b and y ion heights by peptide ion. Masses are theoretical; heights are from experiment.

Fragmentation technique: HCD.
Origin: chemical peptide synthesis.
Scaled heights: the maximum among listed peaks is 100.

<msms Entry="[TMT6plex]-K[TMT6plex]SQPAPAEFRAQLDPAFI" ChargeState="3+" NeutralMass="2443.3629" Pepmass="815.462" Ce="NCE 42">
<mz_array>132.102 279.170 294.218 337.734 401.763 447.260 450.289 485.808 569.853 587.428 634.374 674.460 707.908 785.959 802.519 885.507 899.571 942.049 970.609 999.562 1177.636 1267.741 1474.769</mz_array>
<intensity_array>7 19 7 18 100 3 20 43 9 16 20 9 4 4 20 10 2 2 9 20 2 3 3</intensity_array>
<assignment>"y1+" "y2+" "b1++" "b2++" "b3++" "y4+" "b4++" "b5++" "b7++" "b1+" "b8++" "b2+" "b9++" "b10++" "b3+" "b12++" "b4+" "b13++" "b5+" "b14++" "y10+" "b8+" "y13+"</assignment>
</msms>

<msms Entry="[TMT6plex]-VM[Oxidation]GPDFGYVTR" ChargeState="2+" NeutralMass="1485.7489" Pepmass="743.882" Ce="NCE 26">
<mz_array>175.119 276.167 329.239 375.235 476.274 533.295 595.320 742.388 745.375 892.444 949.465 954.468 1011.489 1112.528 1158.525 1211.597 1312.645</mz_array>
<intensity_array>36 3 32 2 8 4 2 100 63 3 10 6 13 11 15 7 11</intensity_array>
<assignment>"y1+" "y2+" "b1+" "y3+" "b2+" "b3+" "y5+" "y6+" "b5+" "b6+" "b7+" "y8+" "y9+" "b8+" "y10+" "b9+" "b10+"</assignment>
</msms>

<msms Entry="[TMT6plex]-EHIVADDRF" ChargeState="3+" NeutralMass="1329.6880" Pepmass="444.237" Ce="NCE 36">
<mz_array>248.639 322.187 359.213 437.214 496.272 552.241 609.356 623.278 722.347 835.431</mz_array>
<intensity_array>10 14 44 30 100 6 8 25 22 2</intensity_array>
<assignment>"b2++" "y2+" "b1+" "y3+" "b2+" "y4+" "b3+" "y5+" "y6+" "y7+"</assignment>
</msms>